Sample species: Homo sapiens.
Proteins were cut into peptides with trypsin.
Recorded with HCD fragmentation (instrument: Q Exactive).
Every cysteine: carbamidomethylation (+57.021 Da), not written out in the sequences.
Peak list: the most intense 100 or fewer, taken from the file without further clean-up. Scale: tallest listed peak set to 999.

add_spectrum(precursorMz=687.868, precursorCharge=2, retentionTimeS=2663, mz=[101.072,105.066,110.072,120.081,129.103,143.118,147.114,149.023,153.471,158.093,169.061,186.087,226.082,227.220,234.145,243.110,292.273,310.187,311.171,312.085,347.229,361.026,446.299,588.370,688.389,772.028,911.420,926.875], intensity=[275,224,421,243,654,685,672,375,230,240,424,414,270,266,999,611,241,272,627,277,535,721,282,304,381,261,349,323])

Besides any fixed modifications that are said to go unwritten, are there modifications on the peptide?
Negative.

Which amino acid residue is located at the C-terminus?
Lysine [K].

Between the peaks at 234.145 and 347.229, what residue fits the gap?
The interval measures 113.084 and matches leucine or isoleucine (L/I), residue mass 113.084.

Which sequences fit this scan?
QGGITSDQAAVISK [confident, 99%]

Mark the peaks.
{"147.114": "y1+", "234.145": "y2+", "347.229": "y3+", "446.299": "y4+", "588.370": "y6+", "186.087": "b2+", "243.110": "b3+", "129.103": "y1-H2O+", "169.061": "b2-NH3+", "226.082": "b3-NH3+", "911.420": "b10-H2O+", "101.072": "a1+", "158.093": "a2+"}

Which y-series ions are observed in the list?
y1, y2, y3, y4 and y6.